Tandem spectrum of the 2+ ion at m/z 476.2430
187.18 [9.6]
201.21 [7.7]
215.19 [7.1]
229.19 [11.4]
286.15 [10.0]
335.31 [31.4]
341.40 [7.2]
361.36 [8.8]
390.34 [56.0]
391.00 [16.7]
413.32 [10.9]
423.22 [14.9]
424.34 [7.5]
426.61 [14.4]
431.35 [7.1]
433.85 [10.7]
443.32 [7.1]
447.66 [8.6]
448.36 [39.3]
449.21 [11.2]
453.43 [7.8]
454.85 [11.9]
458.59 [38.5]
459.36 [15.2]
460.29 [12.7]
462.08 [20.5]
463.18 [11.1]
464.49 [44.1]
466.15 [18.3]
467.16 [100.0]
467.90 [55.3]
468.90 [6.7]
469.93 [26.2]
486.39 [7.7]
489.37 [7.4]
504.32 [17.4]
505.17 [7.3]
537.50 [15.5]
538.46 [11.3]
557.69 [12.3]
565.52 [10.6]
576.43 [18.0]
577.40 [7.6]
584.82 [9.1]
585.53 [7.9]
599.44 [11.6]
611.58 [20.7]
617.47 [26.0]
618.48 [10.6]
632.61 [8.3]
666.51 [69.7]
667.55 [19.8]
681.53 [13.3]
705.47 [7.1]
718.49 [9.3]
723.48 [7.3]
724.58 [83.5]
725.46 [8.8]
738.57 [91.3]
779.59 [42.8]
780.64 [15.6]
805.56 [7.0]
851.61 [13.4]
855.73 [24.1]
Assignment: GDLW[+31.9898]ITSK, probability 90%
Modified residues: dioxidation on W4; Elemental formula: C42H66N10O15; Calculated mass: 950.4709 Da; Precursor mass error: +0.6 ppm; Explained intensity: 39%; Bond coverage: 6 of 7; Neutral mass: 950.471 Da
Fragment matches:
m/z 335.31: y3 +TSK
m/z 448.36: y4 +I
m/z 666.51: y5 +W[+31.9898]
m/z 779.59: y6 +L
m/z 390.34: y6^2
m/z 286.15: b3 +GDL
m/z 504.32: b4 +W[+31.9898]
m/z 617.47: b5 +I
m/z 718.49: b6 +T
m/z 805.56: b7 +S
m/z 431.35: y4-NH3
m/z 486.39: b4-H2O
m/z 599.44: b5-H2O
m/z 467.16: parent-H2O^2
m/z 449.21: y4+i
m/z 505.17: b4+i
m/z 618.48: b5+i
m/z 667.55: y5+i
m/z 780.64: y6+i

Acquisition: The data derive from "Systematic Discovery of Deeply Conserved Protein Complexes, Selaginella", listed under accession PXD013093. The sample comes from Selaginella moellendorffii. Conditions of this sample: run type: fraction series; material: green tissue; extract: native protein extract, size exclusion chromatography; fraction: SEC fraction 26. Digestion enzyme: trypsin. Recorded on Orbitrap Fusion Lumos. MS2 resolution: low (0.5 m/z tolerance).